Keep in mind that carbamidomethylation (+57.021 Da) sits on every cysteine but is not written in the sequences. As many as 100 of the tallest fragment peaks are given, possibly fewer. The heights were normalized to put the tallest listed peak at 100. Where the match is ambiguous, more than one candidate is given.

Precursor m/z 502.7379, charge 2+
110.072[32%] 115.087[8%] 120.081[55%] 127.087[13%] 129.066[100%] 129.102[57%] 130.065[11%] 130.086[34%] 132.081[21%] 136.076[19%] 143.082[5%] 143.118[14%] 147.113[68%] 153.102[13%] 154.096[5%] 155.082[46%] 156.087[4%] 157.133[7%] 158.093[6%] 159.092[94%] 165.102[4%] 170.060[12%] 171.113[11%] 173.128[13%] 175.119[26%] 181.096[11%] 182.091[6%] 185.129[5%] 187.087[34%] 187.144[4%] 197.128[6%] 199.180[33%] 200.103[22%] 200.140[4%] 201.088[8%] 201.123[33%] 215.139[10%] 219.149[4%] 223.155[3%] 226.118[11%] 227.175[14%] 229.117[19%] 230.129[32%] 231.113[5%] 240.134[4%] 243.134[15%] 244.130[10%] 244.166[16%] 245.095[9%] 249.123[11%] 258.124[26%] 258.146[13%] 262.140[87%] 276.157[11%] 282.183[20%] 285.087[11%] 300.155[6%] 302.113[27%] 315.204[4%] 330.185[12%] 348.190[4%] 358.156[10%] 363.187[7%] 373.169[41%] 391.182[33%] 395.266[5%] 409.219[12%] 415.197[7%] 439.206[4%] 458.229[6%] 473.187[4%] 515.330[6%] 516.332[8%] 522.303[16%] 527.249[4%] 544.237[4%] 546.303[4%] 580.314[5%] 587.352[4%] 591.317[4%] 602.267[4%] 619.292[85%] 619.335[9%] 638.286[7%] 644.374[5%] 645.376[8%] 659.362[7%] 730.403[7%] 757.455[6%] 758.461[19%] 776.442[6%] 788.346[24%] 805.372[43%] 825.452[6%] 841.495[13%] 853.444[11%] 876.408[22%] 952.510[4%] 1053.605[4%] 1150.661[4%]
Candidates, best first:
- GAAWDIEDK - high
Theoretical neutral mass: 1003.4611 Da | Mass error: +0.2 ppm | Matched intensity: 44% | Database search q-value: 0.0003 | Observed mass: 1003.461 Da
Fragment assignments:
y1: 147.113
y2: 262.140
y3: 391.182
y5: 619.292
y6: 805.372
y7: 876.408
b2: 129.066
b3: 200.103
y1-H2O: 129.102
y1-NH3: 130.086
y2-H2O: 244.130
y3-H2O: 373.169
y5-NH3: 602.267
y6-NH3: 788.346
b3-H2O: 182.091
int WDI: 415.197
int DIED: 473.187
int WDIE: 544.237
imm W: 159.092

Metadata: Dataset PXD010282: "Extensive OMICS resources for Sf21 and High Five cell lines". The study covers Spodoptera frugiperda and Trichoplusia ni. The proteins underwent trypsin digestion. Fragment m/z values are singly charged equivalents where a charge could be assigned, and as recorded otherwise.